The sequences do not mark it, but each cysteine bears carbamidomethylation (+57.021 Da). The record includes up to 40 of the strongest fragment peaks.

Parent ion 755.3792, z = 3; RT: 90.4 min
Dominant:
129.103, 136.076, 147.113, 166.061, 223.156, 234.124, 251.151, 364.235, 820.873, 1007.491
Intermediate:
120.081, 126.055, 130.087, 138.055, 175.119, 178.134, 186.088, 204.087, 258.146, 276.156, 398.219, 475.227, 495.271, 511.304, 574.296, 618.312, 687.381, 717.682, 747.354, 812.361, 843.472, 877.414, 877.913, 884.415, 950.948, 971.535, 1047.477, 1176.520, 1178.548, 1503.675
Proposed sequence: IHLFIHNNVEYHENEVEK
Estimated confidence: very high, 99%
Alternative assignments: none close
Mods: none | Formula: C102H150N28O31 | Share of listed intensity explained: 70% | Bond coverage: 14 of 17 | Order taken from the database: N14-V16
Fragment assignments:
ion	m/z
b2	251.151
y16++	1007.491
y1-H2O	129.103
b3	364.235
a2	223.156
y13++	820.873
y1	147.113
immonium Y	136.076
y15++	950.948
y1-NH3	130.087
y9	1176.520
y7	884.415
y8	1047.477
y2-H2O	258.146
y17+++	717.682
y6	747.354
immonium F	120.081
b4	511.304
y2	276.156
y14++ M+1	877.913
y12	1503.675
int HLF	398.219
y14++	877.414
b8++	495.271
y5	618.312
y13-NH3++	812.361

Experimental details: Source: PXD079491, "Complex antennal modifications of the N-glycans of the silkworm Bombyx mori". The sample comes from Bombyx mori. The sample: extract: HILIC glycopeptide enrichment, trypsin in-solution digest. Proteins were cut into peptides with trypsin. Tandem mass spectra were obtained on Q Exactive HF by means of HCD fragmentation.